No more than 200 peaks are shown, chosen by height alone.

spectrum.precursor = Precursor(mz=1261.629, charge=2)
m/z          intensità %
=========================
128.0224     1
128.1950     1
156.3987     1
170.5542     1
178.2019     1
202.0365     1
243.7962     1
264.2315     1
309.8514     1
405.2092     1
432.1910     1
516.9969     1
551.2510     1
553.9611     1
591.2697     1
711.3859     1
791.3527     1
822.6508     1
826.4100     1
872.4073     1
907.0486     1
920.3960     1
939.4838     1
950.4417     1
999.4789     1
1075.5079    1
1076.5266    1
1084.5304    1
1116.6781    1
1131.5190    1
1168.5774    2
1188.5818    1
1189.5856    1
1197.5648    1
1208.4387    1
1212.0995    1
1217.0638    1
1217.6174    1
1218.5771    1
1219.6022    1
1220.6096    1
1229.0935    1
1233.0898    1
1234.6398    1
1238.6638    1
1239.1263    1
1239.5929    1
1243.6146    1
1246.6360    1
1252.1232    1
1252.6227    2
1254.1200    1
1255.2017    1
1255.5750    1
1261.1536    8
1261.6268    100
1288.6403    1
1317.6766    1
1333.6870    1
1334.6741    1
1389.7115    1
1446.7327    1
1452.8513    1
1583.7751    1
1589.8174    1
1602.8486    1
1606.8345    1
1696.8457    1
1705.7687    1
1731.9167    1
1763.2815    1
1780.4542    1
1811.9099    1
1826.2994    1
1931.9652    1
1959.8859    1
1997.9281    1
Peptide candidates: {"VSPAGLWDLHGTVLGVEAEGEGSGGK": 0.99}
Mods: none
Chemical formula: C110H172N30O38
Explained intensity: 89%
Bonds covered: 16 of 25
Observed mass: 2521.243 Da
Annotated peaks:
405.21 → y5
591.27 → y7
711.39 → b7
791.35 → y9
826.41 → b8
920.40 → y10
939.48 → b9
999.48 → y20²⁺
1075.51 → y22-H2O²⁺
1084.53 → y22²⁺
1168.58 → y24²⁺
1188.58 → b25²⁺
1189.59 → y13
1212.10 → y25²⁺
1234.64 → b12
1252.62 → parent-H2O²⁺
1261.63 → parent²⁺
1288.64 → y14
1333.69 → b13
1389.71 → y15
1446.73 → y16
1583.78 → y17
1602.85 → b16
1696.85 → y18
1731.92 → b17
1811.91 → y19
1931.97 → b19
1997.93 → y20

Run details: Sample details: run type: standard. How were the ions fragmented? By HCD. Origin: chemical peptide synthesis.